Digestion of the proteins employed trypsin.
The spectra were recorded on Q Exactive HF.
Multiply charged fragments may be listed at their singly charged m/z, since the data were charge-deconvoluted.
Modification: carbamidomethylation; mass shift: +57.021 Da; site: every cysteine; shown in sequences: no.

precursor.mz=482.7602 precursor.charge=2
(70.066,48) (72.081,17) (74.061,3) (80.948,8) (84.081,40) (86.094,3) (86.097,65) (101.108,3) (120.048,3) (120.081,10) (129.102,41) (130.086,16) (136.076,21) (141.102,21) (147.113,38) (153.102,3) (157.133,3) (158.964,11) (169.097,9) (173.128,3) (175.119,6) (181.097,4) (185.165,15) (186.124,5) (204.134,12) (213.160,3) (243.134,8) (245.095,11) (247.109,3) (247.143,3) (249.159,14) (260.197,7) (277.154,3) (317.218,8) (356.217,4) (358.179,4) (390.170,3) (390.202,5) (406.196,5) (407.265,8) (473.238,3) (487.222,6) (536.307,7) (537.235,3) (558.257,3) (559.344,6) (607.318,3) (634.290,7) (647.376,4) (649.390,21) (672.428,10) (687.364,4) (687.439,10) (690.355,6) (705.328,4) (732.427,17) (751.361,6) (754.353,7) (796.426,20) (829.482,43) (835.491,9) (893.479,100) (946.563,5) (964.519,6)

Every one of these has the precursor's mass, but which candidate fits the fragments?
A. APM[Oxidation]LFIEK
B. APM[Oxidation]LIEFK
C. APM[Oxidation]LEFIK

C = APM[Oxidation]LEFIK.

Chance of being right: 0.99
Peak labels: 70.066 -> imm P, 84.081 -> imm K-NH3, 86.097 -> imm L/I, 101.108 -> imm K, 120.081 -> imm F, 129.102 -> y(1)-H2O, 130.086 -> y(1)-NH3, 141.102 -> a(2), 147.113 -> y(1), 169.097 -> b(2), 243.134 -> int(LE), 245.095 -> int(PM[Oxidation]), 260.197 -> y(2), 358.179 -> int(PM[Oxidation]L), 390.170 -> int(M[Oxidation]LE), 390.202 -> y(6)-NH3^2, 407.265 -> y(3), 487.222 -> int(PM[Oxidation]LE), 536.307 -> y(4), 537.235 -> int(M[Oxidation]LEF), 558.257 -> b(5), 634.290 -> int(PM[Oxidation]LEF), 649.390 -> y(5), 705.328 -> b(6), 732.427 -> y(6)-CH4SO, 796.426 -> y(6), 829.482 -> y(7)-CH4SO, 893.479 -> y(7), 964.519 -> precursor